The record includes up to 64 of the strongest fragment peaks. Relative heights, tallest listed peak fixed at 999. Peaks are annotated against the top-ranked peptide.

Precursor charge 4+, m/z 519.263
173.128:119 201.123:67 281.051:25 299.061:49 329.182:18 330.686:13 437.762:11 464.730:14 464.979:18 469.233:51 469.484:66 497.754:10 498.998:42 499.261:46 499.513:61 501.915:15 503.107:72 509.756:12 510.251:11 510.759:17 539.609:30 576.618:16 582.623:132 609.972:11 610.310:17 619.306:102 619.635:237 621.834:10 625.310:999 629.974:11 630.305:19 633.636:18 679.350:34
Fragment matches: y5++ (330.686), y8++ (509.756), y12+++ (501.915), y13+++ (539.609), y14+++ (582.623), y15+++ (625.310), y15++++ (469.233), b2 (201.123), b3 (329.182), a2 (173.128), y15++++ isotope (469.484)
Leading candidate: SIQEIQELDKDDES[+27.9949]LRK
Reliability: 35%

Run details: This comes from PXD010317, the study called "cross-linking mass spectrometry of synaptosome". The sample was prepared from Mus musculus. Experimental condition: run type: fraction series; strain: C57BL/6; material: hippocampus; extract: synaptosome fraction; treatment: DSSO cross-linking; fraction: SCX fraction 17. The digest was prepared with trypsin. MS/MS on LTQ Orbitrap Elite, fragmentation by CID.